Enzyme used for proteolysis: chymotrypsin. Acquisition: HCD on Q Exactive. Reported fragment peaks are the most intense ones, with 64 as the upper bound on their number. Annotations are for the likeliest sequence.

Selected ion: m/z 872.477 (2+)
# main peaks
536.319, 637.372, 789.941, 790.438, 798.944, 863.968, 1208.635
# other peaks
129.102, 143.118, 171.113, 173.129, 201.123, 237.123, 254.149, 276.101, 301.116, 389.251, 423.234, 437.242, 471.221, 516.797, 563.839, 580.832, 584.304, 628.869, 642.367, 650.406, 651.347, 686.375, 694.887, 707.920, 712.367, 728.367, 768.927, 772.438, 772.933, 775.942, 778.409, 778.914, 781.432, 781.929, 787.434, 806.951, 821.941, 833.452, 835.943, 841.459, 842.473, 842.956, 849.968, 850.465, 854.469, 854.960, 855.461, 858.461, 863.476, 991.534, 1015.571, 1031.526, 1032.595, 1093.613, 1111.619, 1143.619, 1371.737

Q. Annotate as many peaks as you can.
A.
423.234: y3 +TRF
536.319: y4 +L
651.347: y5 +D
1032.595: y8 +PKR
516.797: y8(2+)
580.832: y9(2+) +Q
637.372: y10(2+) +I
694.887: y11(2+) +D
787.434: y13(2+) +GQ
171.113: b2 +GI
471.221: b5 +GQD
584.304: b6 +I
712.367: b7 +Q
1093.613: b10 +PKR
1208.635: b11 +D
789.941: b14(2+) +LTR
1015.571: y8-17
1143.619: y9-17
1371.737: y11-17
686.375: y11-17(2+)
778.914: y13-17(2+)
781.432: b14-17(2+)
143.118: a2
863.476: prec-18(2+)
863.968: prec-17(2+)
301.116: internal GQD
781.929: b14-17(2+) isotope
790.438: b14(2+) isotope

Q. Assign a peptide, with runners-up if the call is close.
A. GIGQDIQPKRDLTRF, 0.99

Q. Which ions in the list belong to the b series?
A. b2, b5, b6, b7, b10, b11 and b14.

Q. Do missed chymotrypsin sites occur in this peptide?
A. 1 missed, following L12.

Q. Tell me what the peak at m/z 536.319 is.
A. The signal at m/z 536.319 corresponds to y4, namely the last 4 residues (LTRF), charge 1+.

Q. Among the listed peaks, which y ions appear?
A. y3, y4, y5, y8, y9, y10, y11 and y13.